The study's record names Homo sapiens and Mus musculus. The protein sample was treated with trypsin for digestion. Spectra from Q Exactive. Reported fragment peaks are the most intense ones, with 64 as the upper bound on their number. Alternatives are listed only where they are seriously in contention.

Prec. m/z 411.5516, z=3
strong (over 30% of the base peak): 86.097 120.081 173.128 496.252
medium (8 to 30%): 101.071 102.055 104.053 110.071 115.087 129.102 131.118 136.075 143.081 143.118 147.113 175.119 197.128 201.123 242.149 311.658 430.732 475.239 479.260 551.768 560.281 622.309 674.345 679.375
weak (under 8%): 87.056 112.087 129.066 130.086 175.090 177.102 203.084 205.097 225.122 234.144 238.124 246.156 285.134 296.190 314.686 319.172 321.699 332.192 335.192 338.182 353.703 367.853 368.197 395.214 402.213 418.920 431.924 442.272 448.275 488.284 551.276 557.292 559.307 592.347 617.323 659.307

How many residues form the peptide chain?
10 amino acid residues.

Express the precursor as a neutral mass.
The m/z less the proton mass (1.00728), all multiplied by 3, is 1231.633 Da.

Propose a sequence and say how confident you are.
* LQMALEESRR, confident, 99%

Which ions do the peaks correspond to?
86.097  immonium L/I
101.071  immonium Q
102.055  immonium E
104.053  immonium M
112.087  immonium R-NH3
175.119  y1
225.122  b2-NH3
242.149  b2
395.214  y6++
430.732  y7++
496.252  y8++
551.276  y9-H2O++
551.768  y9-NH3++
560.281  y9++
659.307  y5-NH3

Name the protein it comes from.
Epsin-2 (EPN2, O95208, Homo sapiens), residues 305 to 314 (shared; other genes: 1).

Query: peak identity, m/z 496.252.
The signal at m/z 496.252 corresponds to y8++, namely the last 8 residues (MALEESRR), charge 2+.